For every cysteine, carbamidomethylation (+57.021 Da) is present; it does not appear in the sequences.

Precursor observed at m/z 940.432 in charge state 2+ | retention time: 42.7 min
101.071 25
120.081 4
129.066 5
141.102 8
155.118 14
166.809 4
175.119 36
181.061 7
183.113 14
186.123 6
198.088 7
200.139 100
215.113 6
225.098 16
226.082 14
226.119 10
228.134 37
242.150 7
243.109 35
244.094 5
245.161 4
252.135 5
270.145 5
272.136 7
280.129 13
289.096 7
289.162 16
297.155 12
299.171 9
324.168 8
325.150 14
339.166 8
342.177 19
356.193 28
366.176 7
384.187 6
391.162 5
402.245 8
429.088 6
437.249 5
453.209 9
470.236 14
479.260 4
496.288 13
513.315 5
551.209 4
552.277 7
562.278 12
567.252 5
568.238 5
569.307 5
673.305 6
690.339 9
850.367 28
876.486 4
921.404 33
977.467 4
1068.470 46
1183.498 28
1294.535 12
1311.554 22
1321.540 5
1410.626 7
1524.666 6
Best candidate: NIQNVQDFACQCLNR (99%)
Modifications: only the fixed ones
Calculated mass: 1878.8465 Da
Protein match: UBX domain-containing protein 7 (UBXN7, O94888)
Observed mass: 1878.849 Da
Stretches of unproven order: N1-I2
Peak labels:
y1+: 175.119
y2+: 289.162
y3+: 402.245
y4+: 562.278
y5+: 690.339
y6+: 850.367
y7+: 921.404
y8+: 1068.470
y9+: 1183.498
y10+: 1311.554
y11+: 1410.626
y12+: 1524.666
b2+: 228.134
b3+: 356.193
b4+: 470.236
b5+: 569.307
y2-NH3+: 272.136
y5-NH3+: 673.305
y10-NH3+: 1294.535
b3-NH3+: 339.166
b4-NH3+: 453.209
b5-NH3+: 552.277
a2+: 200.139
int(QN-CO): 215.113
int(IQ): 242.150
int(QN): 243.109
int(QD): 244.094
int(CQ): 289.096
int(QNV): 342.177
int(QDF): 391.162
immonium Q: 101.071
immonium F: 120.081

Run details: Taxon: Homo sapiens. Sample conditions: clinical group: histologically normal; time: adult; material: monocytes; extract: basic reversed-phase peptide fractionation; method: basic reversed-phase fractionation, LTQ Orbitrap Velos; fraction: 12. Peptide fragmentation: HCD.